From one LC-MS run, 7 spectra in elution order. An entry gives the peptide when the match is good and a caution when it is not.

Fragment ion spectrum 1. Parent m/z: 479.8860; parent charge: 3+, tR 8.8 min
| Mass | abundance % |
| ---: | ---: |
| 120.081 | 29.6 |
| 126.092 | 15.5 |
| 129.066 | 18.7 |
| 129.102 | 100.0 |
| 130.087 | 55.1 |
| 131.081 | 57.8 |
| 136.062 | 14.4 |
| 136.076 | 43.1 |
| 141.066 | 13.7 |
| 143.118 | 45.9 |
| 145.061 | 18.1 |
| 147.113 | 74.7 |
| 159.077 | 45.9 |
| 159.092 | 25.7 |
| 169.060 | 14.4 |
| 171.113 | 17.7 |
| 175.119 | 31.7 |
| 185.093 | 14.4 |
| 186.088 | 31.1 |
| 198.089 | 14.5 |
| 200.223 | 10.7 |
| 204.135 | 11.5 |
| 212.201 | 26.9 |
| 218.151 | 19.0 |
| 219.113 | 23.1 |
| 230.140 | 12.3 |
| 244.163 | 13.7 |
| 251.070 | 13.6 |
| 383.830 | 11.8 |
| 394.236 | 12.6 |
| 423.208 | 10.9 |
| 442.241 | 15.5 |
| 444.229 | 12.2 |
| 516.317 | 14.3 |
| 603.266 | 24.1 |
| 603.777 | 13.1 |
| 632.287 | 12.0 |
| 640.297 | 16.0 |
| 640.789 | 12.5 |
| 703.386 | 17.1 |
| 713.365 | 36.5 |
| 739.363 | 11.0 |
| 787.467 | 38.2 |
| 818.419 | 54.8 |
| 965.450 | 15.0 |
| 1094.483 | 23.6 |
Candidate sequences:
* ASGQEM[+15.9949]N[+0.9840]GKNWAK: high
Mods: oxidation on M6 and deamidation on N7
Monoisotopic mass: 1436.6354 Da
Mass error: +0.5 ppm
Intensity explained: 48%
Bonds covered: 7 of 12
Measured neutral mass: 1436.636 Da
Assignments: y1-H2O 129.102, y1-NH3 130.087, a2 131.081, b2-H2O 141.066, y1 147.113, b2 159.077, Imm-W 159.092, b3-H2O 198.089, y2 218.151, y10-NH3 2+ 603.266, y11 2+ 640.297, y6 703.386, y7 818.419, y8 965.450, y9 1094.483

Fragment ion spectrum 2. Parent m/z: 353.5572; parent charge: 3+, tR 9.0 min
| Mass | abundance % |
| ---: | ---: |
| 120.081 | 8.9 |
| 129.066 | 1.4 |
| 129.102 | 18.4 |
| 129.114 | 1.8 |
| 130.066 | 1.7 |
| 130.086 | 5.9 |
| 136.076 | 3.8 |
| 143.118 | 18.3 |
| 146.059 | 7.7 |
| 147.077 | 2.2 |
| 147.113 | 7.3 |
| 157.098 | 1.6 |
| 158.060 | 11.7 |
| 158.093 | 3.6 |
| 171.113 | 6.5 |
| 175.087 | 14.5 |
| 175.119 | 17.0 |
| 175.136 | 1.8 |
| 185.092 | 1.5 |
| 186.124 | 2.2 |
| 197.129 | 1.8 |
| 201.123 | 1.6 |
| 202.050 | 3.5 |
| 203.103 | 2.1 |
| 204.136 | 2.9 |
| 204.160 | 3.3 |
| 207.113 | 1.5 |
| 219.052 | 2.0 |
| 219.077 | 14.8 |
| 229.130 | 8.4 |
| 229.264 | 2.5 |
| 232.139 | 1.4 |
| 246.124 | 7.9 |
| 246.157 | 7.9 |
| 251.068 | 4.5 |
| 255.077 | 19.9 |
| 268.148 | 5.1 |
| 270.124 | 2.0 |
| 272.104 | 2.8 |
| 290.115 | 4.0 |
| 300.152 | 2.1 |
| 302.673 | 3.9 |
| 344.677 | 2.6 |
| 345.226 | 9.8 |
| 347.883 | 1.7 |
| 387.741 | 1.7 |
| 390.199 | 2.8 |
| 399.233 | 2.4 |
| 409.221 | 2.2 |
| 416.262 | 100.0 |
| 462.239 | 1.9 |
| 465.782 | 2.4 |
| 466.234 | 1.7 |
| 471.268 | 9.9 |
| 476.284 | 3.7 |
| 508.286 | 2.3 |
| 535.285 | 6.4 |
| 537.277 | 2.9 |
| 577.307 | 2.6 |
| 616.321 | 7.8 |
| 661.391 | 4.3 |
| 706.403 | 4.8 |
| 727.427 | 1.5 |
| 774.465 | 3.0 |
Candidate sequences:
* KGVITVK[+14.0157]DGK: very low
* KGVITVKD[+14.0157]GK: very low
Localization is not certain.
Measured neutral mass: 1057.650 Da
Assignments (first sequence): y1-H2O 129.102, y1-NH3 130.086, y1 147.113, b2 186.124, y2 204.136, parent-NH3 3+ 347.883, y7 2+ 387.741, y9 2+ 465.782, y6 661.391, y7 774.465

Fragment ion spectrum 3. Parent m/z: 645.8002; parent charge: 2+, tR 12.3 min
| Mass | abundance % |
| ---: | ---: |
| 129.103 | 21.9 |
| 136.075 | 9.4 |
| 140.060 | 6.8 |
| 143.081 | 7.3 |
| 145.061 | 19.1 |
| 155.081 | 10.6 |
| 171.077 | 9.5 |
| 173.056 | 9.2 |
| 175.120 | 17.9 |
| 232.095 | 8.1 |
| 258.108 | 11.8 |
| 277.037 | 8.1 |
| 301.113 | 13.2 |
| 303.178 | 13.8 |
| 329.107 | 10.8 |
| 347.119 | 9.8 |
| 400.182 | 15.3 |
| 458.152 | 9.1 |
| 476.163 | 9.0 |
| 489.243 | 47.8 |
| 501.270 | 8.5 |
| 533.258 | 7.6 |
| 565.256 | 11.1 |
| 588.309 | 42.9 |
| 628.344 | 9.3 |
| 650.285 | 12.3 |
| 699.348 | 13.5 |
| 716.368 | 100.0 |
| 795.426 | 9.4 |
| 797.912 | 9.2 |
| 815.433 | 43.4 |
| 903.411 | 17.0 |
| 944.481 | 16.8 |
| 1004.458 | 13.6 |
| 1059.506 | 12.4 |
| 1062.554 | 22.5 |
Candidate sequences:
* SGSDEVQVGQ[+0.9840]QR: fairly high
* SGSDEVQVGQQ[+0.9840]R: very low
Localization is not certain.
Mods: deamidation on Q10
Monoisotopic mass: 1289.5848 Da
Mass error: +0.8 ppm
Intensity explained: 64%
Bonds covered: 9 of 11
Measured neutral mass: 1289.586 Da
Assignments (first sequence): b2 145.061, y1 175.120, b3 232.095, int Q[+0.9840]Q 258.108, y2 303.178, b4-H2O 329.107, b4 347.119, b5-H2O 458.152, b5 476.163, y4 489.243, y10-NH3 2+ 565.256, y5 588.309, y6-NH3 699.348, y6 716.368, y7 815.433, y8 944.481, y9 1059.506

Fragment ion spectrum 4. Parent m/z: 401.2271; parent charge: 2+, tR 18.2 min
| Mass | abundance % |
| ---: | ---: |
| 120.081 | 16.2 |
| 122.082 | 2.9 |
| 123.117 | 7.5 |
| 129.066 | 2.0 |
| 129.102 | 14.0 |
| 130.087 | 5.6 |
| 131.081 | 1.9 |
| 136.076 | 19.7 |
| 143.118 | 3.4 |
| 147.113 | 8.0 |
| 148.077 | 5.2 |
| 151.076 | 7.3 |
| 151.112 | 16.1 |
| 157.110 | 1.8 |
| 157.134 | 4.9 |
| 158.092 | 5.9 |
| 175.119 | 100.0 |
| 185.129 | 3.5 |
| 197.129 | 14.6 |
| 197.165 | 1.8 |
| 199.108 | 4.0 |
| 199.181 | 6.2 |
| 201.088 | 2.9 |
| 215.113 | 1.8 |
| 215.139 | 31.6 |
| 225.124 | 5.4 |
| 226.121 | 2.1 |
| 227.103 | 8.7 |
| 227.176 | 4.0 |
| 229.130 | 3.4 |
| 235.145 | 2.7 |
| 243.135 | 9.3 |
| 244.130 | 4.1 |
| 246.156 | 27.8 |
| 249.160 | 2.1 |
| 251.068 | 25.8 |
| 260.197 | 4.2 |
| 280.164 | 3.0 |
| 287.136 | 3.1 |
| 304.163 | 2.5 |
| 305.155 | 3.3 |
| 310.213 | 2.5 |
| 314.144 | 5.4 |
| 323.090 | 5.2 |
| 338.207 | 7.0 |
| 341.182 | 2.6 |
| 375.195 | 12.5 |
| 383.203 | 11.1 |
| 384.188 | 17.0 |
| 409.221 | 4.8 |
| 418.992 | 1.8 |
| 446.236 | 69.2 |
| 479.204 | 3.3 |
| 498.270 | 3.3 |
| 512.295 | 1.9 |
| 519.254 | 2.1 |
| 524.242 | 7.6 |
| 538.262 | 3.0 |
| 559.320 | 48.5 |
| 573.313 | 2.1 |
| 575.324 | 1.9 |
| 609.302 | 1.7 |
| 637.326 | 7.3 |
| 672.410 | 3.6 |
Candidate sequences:
* ELIAQ[+0.9840]AR: high
Mods: deamidation on Q5
Monoisotopic mass: 800.4392 Da
Mass error: +0.5 ppm
Intensity explained: 56%
Bonds covered: 6 of 6
Measured neutral mass: 800.440 Da
Assignments: y1-H2O 157.110, int IA-CO 157.134, y1-NH3 158.092, y1 175.119, int IA 185.129, int LI-CO 199.181, int AQ[+0.9840] 201.088, a2 215.139, b2-H2O 225.124, int LI 227.176, y2-NH3 229.130, b2 243.135, y2 246.156, y5 2+ 280.164, b3-H2O 338.207, y3 375.195, y4 446.236, y5 559.320, y6 672.410

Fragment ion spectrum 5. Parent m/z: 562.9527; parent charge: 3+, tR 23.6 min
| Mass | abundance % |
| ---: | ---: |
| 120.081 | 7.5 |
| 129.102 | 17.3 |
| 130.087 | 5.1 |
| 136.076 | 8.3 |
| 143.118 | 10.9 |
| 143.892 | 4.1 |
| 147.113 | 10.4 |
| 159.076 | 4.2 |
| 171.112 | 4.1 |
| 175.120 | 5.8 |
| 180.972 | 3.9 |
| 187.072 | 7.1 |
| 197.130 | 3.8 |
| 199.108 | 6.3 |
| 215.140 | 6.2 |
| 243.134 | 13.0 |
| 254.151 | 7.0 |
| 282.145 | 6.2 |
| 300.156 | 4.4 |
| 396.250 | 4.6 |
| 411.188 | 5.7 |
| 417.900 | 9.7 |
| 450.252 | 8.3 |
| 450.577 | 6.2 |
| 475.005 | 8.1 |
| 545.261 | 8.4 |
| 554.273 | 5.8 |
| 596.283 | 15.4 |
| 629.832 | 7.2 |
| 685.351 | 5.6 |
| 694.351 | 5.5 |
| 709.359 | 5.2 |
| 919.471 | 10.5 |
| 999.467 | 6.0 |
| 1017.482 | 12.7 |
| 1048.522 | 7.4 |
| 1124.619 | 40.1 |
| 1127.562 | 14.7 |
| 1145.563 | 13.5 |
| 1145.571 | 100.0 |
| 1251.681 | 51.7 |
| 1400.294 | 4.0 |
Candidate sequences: unassigned
Measured neutral mass: 1685.836 Da

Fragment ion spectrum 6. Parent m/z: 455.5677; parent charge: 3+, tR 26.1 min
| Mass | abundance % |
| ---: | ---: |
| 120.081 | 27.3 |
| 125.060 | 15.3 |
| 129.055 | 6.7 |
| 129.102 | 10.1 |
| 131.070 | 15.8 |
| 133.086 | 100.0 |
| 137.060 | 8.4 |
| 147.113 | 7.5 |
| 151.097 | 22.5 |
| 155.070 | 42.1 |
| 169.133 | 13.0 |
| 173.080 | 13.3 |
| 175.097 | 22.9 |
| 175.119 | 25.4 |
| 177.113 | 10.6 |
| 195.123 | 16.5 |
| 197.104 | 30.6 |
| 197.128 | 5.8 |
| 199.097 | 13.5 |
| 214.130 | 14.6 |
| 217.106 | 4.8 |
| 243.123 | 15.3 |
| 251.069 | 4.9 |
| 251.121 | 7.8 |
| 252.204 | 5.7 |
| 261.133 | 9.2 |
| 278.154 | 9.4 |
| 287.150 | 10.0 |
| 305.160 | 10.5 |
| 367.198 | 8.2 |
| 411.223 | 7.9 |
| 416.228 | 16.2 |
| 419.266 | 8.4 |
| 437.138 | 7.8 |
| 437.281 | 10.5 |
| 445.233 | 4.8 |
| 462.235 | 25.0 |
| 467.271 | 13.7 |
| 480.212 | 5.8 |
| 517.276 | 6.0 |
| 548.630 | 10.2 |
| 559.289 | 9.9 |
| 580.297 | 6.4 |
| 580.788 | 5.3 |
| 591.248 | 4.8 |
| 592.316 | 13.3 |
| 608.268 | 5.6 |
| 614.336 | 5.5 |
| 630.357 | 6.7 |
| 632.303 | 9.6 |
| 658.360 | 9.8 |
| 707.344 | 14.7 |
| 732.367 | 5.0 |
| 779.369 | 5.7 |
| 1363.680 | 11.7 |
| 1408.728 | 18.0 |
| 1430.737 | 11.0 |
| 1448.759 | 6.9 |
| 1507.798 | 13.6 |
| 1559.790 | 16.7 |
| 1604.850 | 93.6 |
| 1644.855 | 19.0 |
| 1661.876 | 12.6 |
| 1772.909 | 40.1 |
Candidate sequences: unknown
Measured neutral mass: 1363.681 Da

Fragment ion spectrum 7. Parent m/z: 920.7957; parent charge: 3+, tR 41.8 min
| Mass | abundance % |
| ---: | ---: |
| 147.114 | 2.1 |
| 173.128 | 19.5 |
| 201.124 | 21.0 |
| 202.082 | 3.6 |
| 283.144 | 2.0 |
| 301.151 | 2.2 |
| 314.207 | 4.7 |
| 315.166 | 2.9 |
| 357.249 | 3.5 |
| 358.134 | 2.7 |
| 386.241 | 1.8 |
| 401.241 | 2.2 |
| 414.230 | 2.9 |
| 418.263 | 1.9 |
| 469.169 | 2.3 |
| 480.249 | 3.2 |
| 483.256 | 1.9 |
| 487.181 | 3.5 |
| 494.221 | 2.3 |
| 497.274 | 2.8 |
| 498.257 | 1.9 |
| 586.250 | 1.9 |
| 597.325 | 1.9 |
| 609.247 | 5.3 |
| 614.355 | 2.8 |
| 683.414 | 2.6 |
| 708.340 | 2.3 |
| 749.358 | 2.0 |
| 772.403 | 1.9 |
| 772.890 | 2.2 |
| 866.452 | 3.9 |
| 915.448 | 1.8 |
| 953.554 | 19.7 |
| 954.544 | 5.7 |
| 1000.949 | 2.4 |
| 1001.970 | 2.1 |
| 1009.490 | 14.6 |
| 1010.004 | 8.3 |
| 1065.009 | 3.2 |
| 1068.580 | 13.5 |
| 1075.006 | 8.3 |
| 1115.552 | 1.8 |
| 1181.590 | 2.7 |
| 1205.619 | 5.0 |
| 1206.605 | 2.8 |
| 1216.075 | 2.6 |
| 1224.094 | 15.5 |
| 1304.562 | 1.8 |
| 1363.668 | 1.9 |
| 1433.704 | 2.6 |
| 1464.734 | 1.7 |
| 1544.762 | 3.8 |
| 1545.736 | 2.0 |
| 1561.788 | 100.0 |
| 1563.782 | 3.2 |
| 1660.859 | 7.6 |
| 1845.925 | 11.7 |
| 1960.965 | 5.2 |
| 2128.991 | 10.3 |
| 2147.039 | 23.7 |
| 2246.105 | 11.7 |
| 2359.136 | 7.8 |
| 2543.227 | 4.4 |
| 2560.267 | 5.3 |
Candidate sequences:
* SLLSNVEGDNAVPMQHN[+0.9840]NRPTQPLK: fairly high
* SLLSNVEGDNAVPMQHNN[+0.9840]RPTQPLK: very low
Localization is not certain.
Mods: deamidation on N17
Monoisotopic mass: 2759.3661 Da
Mass error: -0.3 ppm
Intensity explained: 82%
Bonds covered: 18 of 24
Measured neutral mass: 2759.365 Da
Assignments (first sequence): y1 147.114, a2 173.128, b2 201.124, int SN 202.082, int SNV 301.151, b3 314.207, int LSN 315.166, y3 357.249, int GDNA 358.134, b4 401.241, int PMQH 494.221, b5-H2O 497.274, b5-NH3 498.257, b6-NH3 597.325, int PMQHN[+0.9840] 609.247, b6 614.355, y6 683.414, y13-H2O 2+ 772.403, y13-NH3 2+ 772.890, y15 2+ 866.452, b9 915.448, y8 953.554, y18 2+ 1009.490, y19-H2O 2+ 1065.009, y9 1068.580, b12-H2O 1181.590, y10 1205.619, y22 2+ 1224.094, y12 1464.734, y13-NH3 1544.762, y13 1561.788, y14 1660.859, y16 1845.925, y17 1960.965, y19-H2O 2128.991, y19 2147.039, y20 2246.105, y23-NH3 2543.227, y23 2560.267

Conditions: The sample is from Homo sapiens. The study compares the glomerular proteome of two forms of C3 glomerulopathy, dense deposit disease and C3 glomerulonephritis, to explain why deposits appear dense only in dense deposit disease. Glomeruli were laser-microdissected from kidney biopsies of patient cases and controls and analysed by label-free LC-MS/MS. The proteins had been digested by trypsin.